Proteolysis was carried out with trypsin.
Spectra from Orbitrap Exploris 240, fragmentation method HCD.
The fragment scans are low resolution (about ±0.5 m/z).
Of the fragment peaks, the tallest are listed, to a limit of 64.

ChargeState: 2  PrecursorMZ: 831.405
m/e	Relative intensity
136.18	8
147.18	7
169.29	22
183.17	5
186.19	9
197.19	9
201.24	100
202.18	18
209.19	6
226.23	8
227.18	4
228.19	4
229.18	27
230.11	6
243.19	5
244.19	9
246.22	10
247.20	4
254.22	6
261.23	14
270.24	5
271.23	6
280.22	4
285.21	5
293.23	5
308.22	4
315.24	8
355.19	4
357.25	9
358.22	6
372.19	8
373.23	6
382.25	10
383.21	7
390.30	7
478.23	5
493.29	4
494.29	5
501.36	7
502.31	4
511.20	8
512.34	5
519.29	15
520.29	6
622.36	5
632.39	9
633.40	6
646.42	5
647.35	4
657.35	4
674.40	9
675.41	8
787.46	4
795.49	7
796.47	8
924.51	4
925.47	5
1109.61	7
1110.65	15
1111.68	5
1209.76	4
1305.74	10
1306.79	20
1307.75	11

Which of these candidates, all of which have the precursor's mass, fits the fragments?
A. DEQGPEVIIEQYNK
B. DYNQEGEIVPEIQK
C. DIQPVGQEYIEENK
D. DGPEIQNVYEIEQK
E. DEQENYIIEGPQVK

Best fit: C

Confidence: 0.99
Marked peaks: 136.18 is immonium Y, 147.18 is y1, 201.24 is a2, 229.18 is b2, 243.19 is y2-H2O, 244.19 is y2-NH3, 261.23 is y2, 357.25 is b3, 372.19 is y3-H2O, 390.30 is y3, 501.36 is y4-H2O, 519.29 is y4, 520.29 is y4 isotope, 632.39 is y5, 795.49 is y6, 924.51 is y7, 1109.61 is y9, 1305.74 is y11